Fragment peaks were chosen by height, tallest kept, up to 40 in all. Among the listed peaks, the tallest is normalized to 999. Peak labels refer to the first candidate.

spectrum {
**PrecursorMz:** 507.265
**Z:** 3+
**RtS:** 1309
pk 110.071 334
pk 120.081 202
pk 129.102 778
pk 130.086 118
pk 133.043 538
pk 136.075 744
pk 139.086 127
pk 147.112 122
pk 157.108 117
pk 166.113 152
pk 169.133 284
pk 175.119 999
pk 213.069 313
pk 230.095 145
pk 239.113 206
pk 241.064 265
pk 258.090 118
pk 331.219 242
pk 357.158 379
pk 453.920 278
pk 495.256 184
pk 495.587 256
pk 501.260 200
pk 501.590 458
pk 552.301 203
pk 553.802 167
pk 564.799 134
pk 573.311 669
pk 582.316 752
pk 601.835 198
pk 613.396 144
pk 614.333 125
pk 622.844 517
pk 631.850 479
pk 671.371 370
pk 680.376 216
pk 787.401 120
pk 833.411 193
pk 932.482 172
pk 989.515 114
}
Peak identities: 175.119 y1 +R, 331.219 y2 +R, 166.113 y2^2, 553.802 y8^2, 582.316 y9^2 +G, 631.850 y10^2 +V, 680.376 y11^2 +P, 453.920 y11^3, 258.090 b2 +C(cam)P, 357.158 b3 +V, 157.108 y1-H2O, 573.311 y9-H2O^2, 622.844 y10-H2O^2, 671.371 y11-H2O^2, 133.043 a1, 230.095 a2, 501.260 parent-H2O^3, 501.590 parent-NH3^3, 136.075 immonium Y
Candidate peptides:
* C(cam)PVGYVLREDRR (0.99)
PTMs: carbamidomethylation on C1
Molecular formula: C64H106N22O19S
Cleavages seen: 6 of 11
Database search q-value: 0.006
Protein: Fibrillin-1 (FBN1, P35555)
Residues: 2232-2243

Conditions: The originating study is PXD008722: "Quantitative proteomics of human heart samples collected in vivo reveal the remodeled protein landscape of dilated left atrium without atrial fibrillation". The sample comes from Homo sapiens. Sample details: material: right atrium biopsy; clinical group: mitral valve regurgitation; fraction: 3. The enzyme used for digestion was trypsin. Instrument: Q Exactive (fragmentation by HCD).